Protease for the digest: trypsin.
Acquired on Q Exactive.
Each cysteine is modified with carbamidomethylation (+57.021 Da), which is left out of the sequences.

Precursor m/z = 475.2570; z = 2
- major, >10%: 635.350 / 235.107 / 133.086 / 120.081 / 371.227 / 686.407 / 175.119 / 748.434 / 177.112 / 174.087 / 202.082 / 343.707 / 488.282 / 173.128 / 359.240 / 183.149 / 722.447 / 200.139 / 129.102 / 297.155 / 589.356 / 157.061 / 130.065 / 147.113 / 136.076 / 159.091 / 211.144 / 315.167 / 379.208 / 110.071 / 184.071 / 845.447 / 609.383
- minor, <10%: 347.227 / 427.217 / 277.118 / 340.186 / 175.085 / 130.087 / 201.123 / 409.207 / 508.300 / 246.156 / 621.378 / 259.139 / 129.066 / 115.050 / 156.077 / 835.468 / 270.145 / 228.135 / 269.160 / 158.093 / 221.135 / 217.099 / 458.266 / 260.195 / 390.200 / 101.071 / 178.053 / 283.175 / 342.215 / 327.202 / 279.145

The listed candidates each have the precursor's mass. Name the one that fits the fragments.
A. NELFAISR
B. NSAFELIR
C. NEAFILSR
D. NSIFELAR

Which one? D, NSIFELAR. How many b and y ions does each candidate match? 2 for A, 4 for B, 2 for C and 9 for D.

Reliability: 99%
Marked peaks: {"y1": 175.119, "y2": 246.156, "y3": 359.240, "y4": 488.282, "y5": 635.350, "y6": 748.434, "y7": 835.468, "b2": 202.082, "b3": 315.167, "y1-NH3": 158.093, "y3-NH3": 342.215, "b2-H2O": 184.071, "b3-H2O": 297.155, "a2": 174.087, "int. IFE": 390.200, "imm F": 120.081}